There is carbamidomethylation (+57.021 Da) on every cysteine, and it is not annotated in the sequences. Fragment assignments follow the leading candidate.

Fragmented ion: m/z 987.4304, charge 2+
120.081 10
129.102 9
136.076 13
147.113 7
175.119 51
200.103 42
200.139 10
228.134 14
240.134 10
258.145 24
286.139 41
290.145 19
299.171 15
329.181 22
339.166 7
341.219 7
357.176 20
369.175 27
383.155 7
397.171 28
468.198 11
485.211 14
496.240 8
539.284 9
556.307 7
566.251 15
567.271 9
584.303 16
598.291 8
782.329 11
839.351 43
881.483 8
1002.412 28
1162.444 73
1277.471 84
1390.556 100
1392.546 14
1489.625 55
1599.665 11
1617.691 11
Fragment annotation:
175.119,y1+ +R
290.145,y2+ +D
566.251,y4+ +FE
782.329,y6+ +SE
839.351,y7+ +G
1002.412,y8+ +Y
1162.444,y9+ +C
1277.471,y10+ +D
1390.556,y11+ +L
1489.625,y12+ +V
1617.691,y13+ +Q
286.139,b3+ +N[Deamidated]GI
357.176,b4+ +A
584.303,b6+ +QV
1599.665,y13-H2O+
339.166,b4-H2O+
567.271,b6-NH3+
258.145,a3+
329.181,a4+
556.307,a6+
200.103,AQ internal
200.139,QV-CO internal
228.134,QV internal
299.171,AQV internal
341.219,QVL internal
120.081,imm. F
136.076,imm. Y
Plausible peptides:
* N[Deamidated]GIAQVLDCYGSEFEDR (probable, 95%)
Matched intensity: 83%
Bond coverage: 12 of 16
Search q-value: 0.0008
Species: Spodoptera frugiperda
Neutral mass: 1972.846 Da
Residues the ladder does not order: N1-I3, S12-E13, F14-E15

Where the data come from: Species in the dataset: Spodoptera frugiperda and Trichoplusia ni. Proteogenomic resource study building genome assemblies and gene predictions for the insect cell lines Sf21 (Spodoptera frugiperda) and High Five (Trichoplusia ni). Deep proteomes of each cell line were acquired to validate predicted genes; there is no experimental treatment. Conditions of this sample: strain: Sf21; material: cells; extract: tryptic peptides, high pH reversed-phase prefractionated; method: MaxQuant Andromeda peak list, HCD FTMS. Digestion: trypsin. Note that fragments of known charge are reported as if singly charged.